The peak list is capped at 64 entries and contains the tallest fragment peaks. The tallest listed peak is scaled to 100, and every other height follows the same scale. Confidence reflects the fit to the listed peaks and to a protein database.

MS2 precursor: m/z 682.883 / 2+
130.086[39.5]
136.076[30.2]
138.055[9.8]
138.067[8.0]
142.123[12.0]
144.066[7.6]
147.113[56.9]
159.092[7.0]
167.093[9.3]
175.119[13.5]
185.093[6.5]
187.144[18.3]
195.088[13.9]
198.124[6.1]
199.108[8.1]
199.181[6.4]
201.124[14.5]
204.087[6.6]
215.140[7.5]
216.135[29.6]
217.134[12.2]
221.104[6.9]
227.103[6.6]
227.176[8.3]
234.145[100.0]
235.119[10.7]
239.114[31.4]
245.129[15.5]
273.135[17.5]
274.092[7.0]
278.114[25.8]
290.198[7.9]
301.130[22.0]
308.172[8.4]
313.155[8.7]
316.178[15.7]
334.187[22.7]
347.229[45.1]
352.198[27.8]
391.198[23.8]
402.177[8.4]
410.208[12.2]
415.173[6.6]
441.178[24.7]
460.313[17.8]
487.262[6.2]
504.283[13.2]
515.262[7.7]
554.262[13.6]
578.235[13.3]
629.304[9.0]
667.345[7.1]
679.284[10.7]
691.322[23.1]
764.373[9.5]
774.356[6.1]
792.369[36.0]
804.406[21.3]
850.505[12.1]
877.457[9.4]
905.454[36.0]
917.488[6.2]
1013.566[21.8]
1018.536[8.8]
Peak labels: y1-NH3+ 130.086, imm Y 136.076, y1+ 147.113, a2+ 187.144, LI-CO internal 199.181, LS internal 201.124, b2+ 215.140, y2-H2O+ 216.135, TH-H2O internal 221.104, LI internal 227.176, y2+ 234.145, TH internal 239.114, HY-CO internal 273.135, YN internal 278.114, HY internal 301.130, b3-H2O+ 334.187, y3+ 347.229, b3+ 352.198, NYL internal 391.198, THY internal 402.177, HYN internal 415.173, YNY internal 441.178, y4+ 460.313, NYLI internal 504.283, b4+ 515.262, YNYL internal 554.262, HYNY internal 578.235, b5+ 629.304, a6+ 764.373, b6-H2O+ 774.356, b6+ 792.369, y7+ 850.505, a7+ 877.457, b7+ 905.454, y8+ 1013.566, b8+ 1018.536
Proposed peptide: ITHYNYLILSK
Estimated confidence: 0.99
Next best: nothing close
PTMs: none
Explained intensity: 73%
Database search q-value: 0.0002
From protein: Complement C5 (C5, A0A9L0RMF3)
Species: Equus caballus
Order not fixed by the main ion series: I1-T2

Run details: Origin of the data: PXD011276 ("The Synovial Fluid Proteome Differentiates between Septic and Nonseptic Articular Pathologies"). Sample organism: Equus caballus. Experimental condition: material: synovial fluid; health: osteoarthritis; extract: ProteoMiner low-abundance protein enrichment, on-bead tryptic digest. Proteolytic enzyme: trypsin. The data come from Q Exactive.